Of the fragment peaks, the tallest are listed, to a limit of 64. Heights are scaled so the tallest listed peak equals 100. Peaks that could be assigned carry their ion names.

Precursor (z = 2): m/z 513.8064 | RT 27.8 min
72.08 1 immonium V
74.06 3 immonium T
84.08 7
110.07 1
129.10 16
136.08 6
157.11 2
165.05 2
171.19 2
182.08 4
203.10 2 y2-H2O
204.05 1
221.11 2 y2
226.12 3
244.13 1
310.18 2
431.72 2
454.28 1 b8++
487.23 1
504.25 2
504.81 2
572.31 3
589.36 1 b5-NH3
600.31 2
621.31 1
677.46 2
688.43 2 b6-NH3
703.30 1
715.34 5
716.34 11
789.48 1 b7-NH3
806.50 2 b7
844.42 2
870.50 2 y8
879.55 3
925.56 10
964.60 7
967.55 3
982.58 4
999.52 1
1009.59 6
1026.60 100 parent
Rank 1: RPRPVVTTT
Est. probability: 0.90
PTMs: none; Formula: C44H79N15O13; Theoretical neutral mass: 1025.5982 Da; Intensity explained: 51%; Cleavages seen: 3 of 8; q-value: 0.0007; Protein's organism: Homo sapiens; Observed mass: 1025.598 Da

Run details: The sample was prepared from Homo sapiens. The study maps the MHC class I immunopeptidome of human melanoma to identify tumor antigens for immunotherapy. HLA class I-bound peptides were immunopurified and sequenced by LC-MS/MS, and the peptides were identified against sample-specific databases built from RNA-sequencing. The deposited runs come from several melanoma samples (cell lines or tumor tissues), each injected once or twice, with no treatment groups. Experimental condition: extract: MHC class I immunoprecipitated peptides. Prep note: protease digestion skipped. Instrument = orbitrap.